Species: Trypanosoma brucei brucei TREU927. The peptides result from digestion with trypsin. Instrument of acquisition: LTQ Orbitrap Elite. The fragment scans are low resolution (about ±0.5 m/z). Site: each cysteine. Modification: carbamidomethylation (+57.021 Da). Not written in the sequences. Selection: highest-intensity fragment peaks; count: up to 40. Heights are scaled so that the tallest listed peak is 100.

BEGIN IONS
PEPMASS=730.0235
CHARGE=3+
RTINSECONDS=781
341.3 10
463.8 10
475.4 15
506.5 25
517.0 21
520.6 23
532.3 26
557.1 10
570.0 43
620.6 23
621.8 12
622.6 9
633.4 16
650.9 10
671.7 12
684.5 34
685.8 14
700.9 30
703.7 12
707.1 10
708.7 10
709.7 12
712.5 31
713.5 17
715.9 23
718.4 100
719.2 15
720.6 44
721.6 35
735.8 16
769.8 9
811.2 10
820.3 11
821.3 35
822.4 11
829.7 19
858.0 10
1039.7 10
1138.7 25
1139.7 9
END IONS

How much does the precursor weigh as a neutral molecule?
Mass (neutral) 2187.049 Da, computed as (m/z − 1.00728) × 3.

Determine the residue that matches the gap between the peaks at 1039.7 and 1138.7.
Between the peaks lies a gap of 99.0, matching valine (V), for which the residue mass is 99.1.

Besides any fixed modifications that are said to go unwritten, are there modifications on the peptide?
No reportable modification.

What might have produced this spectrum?
SAEAAERNPIVTQTSTGDNAR
Assignment confidence: 0.99
Alternative assignments: none found

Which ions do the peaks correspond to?
475.4 (y4), 532.3 (y5), 633.4 (y6), 720.6 (y7), 463.8 (b9++), 1039.7 (b10), 520.6 (b10++), 1138.7 (b11), 570.0 (b11++), 620.6 (b12++), 684.5 (b13++), 517.0 (y10-H2O++), 341.3 (b4-H2O), 1139.7 (b11 13C)

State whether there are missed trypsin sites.
Total missed: 1 (after R7).